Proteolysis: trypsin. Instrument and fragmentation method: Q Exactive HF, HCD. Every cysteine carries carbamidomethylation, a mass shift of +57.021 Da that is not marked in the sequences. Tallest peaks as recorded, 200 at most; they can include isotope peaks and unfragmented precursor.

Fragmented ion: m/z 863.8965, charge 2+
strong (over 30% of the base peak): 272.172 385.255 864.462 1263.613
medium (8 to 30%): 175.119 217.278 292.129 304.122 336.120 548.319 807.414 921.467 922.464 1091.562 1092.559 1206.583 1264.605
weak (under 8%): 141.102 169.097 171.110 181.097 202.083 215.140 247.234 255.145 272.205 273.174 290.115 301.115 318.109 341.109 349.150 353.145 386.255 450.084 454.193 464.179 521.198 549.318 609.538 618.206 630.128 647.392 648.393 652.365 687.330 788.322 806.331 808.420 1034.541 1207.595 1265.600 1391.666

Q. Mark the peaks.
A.
| m/z | ion |
|---|---|
| 272.172 | y2 |
| 1263.613 | y11 |
| 385.255 | y3 |
| 548.319 | y4 |
| 921.467 | y7 |
| 1091.562 | y9 |
| 175.119 | y1 |
| 336.120 | b3 |
| 922.464 | y7 M+1 |
| 1092.559 | y9 M+1 |
| 807.414 | y6 |
| 1206.583 | y10 |
| 292.129 | internal YQ |
| 273.174 | y2 M+1 |
| 1207.595 | y10 M+1 |
| 549.318 | y4 M+1 |
| 687.330 | y12-H2O++ |
| 255.145 | y2-NH3 |
| 1391.666 | y12 |
| 464.179 | b4 |
| 647.392 | y5 |
| 1034.541 | y8 |
| 521.198 | b5 |
| 349.150 | internal GYQ |
| 806.331 | b8 |
| 788.322 | b8-H2O |
| 386.255 | y3 M+1 |
| 808.420 | y6 M+1 |
| 648.393 | y5 M+1 |
| 318.109 | b3-H2O |
| 301.115 | internal QGD |
| 618.206 | b6-H2O |

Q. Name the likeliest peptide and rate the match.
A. DGYQGDGLNCVYIPR
Probability: 99%